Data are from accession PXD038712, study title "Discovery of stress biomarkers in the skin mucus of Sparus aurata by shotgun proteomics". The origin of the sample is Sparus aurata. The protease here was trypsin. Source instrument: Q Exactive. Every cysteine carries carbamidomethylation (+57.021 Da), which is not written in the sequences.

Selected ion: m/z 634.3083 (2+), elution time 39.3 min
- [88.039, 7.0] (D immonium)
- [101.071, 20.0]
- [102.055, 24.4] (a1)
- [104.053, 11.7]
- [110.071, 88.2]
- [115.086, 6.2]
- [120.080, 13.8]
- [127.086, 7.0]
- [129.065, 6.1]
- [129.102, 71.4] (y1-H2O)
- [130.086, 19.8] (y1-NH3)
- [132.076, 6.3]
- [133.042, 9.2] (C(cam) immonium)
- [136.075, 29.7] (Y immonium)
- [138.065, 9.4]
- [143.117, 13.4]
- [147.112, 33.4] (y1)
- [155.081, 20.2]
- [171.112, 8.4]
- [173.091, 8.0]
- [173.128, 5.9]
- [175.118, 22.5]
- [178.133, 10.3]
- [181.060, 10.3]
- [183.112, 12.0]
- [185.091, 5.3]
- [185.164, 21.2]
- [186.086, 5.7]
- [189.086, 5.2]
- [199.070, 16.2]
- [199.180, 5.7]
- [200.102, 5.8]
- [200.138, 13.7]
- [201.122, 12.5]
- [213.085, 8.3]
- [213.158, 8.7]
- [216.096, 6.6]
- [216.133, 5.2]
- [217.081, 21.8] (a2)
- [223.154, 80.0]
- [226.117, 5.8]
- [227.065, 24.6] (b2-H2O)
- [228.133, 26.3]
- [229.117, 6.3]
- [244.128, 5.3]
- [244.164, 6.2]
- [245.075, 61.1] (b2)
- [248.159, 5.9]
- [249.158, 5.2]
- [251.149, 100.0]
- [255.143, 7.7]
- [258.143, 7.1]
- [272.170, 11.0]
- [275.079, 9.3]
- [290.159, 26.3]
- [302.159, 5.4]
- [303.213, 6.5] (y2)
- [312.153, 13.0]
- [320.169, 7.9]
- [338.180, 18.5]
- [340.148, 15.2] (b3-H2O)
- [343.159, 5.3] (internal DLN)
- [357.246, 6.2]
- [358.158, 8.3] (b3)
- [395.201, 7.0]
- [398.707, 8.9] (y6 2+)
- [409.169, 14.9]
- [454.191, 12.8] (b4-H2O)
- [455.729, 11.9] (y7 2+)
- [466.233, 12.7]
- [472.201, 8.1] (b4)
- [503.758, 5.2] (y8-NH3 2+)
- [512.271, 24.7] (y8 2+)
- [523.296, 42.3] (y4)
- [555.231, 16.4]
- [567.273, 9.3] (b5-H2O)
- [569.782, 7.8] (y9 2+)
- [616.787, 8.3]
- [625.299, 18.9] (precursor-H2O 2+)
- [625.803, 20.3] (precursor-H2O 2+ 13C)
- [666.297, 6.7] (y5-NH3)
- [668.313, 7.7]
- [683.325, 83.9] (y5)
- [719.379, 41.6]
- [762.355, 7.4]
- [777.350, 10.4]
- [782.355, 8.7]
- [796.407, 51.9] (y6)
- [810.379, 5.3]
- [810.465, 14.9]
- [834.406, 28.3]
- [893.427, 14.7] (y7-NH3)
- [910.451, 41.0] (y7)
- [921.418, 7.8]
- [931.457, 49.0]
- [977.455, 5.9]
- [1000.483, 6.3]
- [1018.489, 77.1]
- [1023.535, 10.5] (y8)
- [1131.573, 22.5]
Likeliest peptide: EDLNLCGYRK (prob. 99%)
Modifications: only the fixed ones
Molecular formula: C53H86N16O18S
Calculated monoisotopic mass: 1266.6027 Da
Mass error: -0.5 ppm
Matched intensity: 39%
Bonds covered: 8 of 9
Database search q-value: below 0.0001
From protein: Twinfilin-1 (TWF1, A0A671YCK4)
Residues: 128-137
Measured neutral mass: 1266.602 Da
Residues the ladder does not order: G7-Y8